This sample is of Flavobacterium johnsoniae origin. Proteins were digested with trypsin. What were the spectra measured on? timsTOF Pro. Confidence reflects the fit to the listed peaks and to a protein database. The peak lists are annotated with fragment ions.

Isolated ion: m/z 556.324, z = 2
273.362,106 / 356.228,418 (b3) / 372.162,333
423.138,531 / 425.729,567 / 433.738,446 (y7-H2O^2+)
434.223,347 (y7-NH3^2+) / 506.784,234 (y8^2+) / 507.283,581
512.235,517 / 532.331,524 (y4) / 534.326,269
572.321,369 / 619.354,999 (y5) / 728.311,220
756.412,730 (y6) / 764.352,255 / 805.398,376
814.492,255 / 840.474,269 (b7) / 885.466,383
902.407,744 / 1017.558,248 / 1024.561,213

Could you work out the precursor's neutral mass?
The value is 1110.633 Da, the product of (m/z − 1.00728) and 2.

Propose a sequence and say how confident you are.
VKQHSFLPR [99%]